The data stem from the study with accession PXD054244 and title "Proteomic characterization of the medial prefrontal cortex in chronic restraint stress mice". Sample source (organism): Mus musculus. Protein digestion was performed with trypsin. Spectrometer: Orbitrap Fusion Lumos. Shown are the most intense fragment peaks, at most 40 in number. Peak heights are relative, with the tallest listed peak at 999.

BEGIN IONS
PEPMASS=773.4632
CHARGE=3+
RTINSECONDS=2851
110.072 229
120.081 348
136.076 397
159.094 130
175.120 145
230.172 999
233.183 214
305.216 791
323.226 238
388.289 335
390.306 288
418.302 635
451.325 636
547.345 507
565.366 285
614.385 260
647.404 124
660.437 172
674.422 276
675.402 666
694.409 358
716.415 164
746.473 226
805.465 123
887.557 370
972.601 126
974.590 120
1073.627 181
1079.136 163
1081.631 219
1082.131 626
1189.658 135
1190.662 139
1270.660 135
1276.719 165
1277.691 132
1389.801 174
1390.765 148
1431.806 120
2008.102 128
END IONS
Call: (tmtpro)-LEQVLSSMK(tmtpro)ENK(tmtpro) - very strong
Molecular formula: C83[13C]21H179N19[15N]6O30S
Mass error: +7.8 ppm
Explained intensity: 43%
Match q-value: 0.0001
From protein: Isocitrate dehydrogenase [NAD] subunit, mitochondrial (Idh3b, Q91VA7)
Residues: 96-107
Measured neutral mass: 2317.368 Da
Residues whose order the peaks leave open: V4-L5, S7-K9
Assignments: tag ion (305.216); a1 (390.306); b1 (418.302); y1 (451.325); b2 (547.345); y2 (565.366); a3 (647.404); b3 (675.402); y3 (694.409); y7^2 (716.415); b5 (887.557); b6 (974.590)